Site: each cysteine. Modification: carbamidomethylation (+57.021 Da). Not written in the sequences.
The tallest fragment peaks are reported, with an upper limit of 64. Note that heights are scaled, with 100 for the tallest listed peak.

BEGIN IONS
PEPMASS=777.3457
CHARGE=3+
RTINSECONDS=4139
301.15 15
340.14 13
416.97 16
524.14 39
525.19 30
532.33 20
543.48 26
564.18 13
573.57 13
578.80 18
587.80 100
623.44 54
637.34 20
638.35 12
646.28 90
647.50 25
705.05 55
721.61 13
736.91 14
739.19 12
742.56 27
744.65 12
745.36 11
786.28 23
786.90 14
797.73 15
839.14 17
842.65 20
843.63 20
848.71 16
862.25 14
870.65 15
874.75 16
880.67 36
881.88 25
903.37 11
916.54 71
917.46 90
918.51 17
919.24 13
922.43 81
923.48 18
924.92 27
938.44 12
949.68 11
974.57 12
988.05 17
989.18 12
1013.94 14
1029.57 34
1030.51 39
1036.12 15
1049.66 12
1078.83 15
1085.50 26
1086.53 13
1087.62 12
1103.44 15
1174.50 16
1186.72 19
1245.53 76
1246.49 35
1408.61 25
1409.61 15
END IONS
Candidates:
#1 S[+27.9949]SEYHLEDNAAYYLNDLER [30%]
#2 SS[+27.9949]EYHLEDNAAYYLNDLER [30%]
#3 [+27.9949]-SSEYHLEDNAAYYLNDLER [15%]
#4 another sequence or form [25%]
The fragments leave the site open.
Assignments for the leading candidate: 532.33 [y4]; 543.48 [y8++ or b9-H2O++]; 578.80 [y9++ or b10-H2O++]; 587.80 [b10++]; 623.44 [b11++]; 646.28 [y5]; 705.05 [b12++]; 739.19 [y18+++]; 745.36 [b6]; 786.28 [b13++]; 922.43 [y7]; 923.48 [y7 M+1]; 1013.94 [b17++]; 1085.50 [y8]; 1086.53 [y8 M+1]; 1103.44 [b9]; 1174.50 [b10]; 1245.53 [b11]; 1246.49 [b11 M+1]; 1408.61 [b12]; 1409.61 [b12 M+1]

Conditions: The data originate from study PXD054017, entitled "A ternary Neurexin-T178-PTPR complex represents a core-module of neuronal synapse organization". Species listed for the study: Mus musculus and Rattus norvegicus. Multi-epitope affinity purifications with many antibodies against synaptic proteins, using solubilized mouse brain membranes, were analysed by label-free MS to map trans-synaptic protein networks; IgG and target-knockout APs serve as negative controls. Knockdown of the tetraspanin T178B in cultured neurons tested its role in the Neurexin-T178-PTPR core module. Conditions of this sample: material: brain membrane fraction; treatment: affinity purification with anti-GBRG2; method: Orbitrap Elite, CID top10. Enzyme used for proteolysis: trypsin. How were the ions fragmented? By CID. Expect fragment mass errors of up to 0.5 m/z.